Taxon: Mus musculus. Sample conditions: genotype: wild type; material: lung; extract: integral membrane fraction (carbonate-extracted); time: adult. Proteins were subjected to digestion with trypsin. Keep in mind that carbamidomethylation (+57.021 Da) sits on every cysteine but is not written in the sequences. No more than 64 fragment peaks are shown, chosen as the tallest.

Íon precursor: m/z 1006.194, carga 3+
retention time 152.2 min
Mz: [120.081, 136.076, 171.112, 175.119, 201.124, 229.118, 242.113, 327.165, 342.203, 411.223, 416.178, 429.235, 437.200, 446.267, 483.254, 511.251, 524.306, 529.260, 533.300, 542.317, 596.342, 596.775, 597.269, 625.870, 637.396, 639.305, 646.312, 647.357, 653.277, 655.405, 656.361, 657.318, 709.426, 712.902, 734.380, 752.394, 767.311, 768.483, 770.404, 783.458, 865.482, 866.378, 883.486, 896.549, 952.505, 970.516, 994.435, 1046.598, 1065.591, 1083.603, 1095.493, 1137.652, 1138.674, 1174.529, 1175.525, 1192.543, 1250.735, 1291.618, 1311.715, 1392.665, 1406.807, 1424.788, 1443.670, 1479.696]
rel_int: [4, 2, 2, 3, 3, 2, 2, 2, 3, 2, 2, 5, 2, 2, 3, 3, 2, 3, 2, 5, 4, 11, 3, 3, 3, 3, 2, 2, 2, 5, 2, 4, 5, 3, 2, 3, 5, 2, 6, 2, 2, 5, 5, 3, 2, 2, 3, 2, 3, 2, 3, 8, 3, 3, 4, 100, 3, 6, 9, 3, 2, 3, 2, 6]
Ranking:
#1 SSPGSLGAIISILDLLSTVPTQVNSEMMR (0.99)
Monoisotopic mass: 3015.5621 Da; Backbone bonds with an ion: 20 of 28; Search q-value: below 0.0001; From protein: Adhesion G protein-coupled receptor F5 (Adgrf5, G5E8Q8); Location: 764-792; Species: Mus musculus; Order taken from the database: S1-S5, G7-A8, L13-D14, S25-E26
Peak labels: {"y1": 175.119, "y3": 437.200, "y5": 653.277, "y6": 767.311, "y7": 866.378, "y8": 994.435, "y9": 1095.493, "y10": 1192.543, "y10^2+": 596.775, "y11": 1291.618, "y11^2+": 646.312, "y12": 1392.665, "y13": 1479.696, "b5": 416.178, "b6": 529.260, "b8": 657.318, "b9": 770.404, "b10": 883.486, "b11": 970.516, "b12": 1083.603, "b14": 1311.715, "b15": 1424.788, "y10-18": 1174.529, "y10-17": 1175.525, "b6-18": 511.251, "b8-18": 639.305, "b9-18": 752.394, "b10-18": 865.482, "b11-18": 952.505, "b12-18": 1065.591, "b15-18": 1406.807, "LG internal": 171.112, "SL internal": 201.124, "LD internal": 229.118, "SPG internal": 242.113, "PTQ internal": 327.165, "ILD internal": 342.203, "SILD internal": 429.235, "PGSLGA internal": 483.254}